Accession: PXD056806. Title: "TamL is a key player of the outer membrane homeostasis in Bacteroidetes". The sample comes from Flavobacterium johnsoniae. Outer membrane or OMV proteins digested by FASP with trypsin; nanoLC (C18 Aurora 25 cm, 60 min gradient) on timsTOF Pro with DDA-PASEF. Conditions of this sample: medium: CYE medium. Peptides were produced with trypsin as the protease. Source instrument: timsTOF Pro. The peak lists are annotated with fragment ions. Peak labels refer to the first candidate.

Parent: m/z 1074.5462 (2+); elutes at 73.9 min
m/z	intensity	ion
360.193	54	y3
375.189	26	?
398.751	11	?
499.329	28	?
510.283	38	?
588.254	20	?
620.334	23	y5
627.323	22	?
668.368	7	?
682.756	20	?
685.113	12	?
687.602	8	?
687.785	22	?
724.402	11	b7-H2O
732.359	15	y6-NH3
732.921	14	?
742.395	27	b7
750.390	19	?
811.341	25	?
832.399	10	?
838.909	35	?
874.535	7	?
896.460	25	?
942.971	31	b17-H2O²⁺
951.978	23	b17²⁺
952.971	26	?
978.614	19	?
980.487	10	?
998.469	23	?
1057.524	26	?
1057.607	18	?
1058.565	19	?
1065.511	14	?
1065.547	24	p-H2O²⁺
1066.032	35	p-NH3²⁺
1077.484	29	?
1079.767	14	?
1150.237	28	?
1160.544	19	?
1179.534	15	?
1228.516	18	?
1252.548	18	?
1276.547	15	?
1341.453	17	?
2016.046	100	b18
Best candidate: LTGIIDEKNNETAEFLNLN
Match probability: 90%
Alternatives: nothing close
Molecular formula: C93H150N24O34 | Calculated monoisotopic mass: 2147.0746 Da | Matched intensity: 34% | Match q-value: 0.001 | Source protein: Abortive infection protein (Fjoh_4783, A5FAI8) | Protein positions: 299-317 | Protein's organism: Flavobacterium johnsoniae | Measured neutral mass: 2147.078 Da | Order taken from the database: L1-E7, K8-E14, F15-L16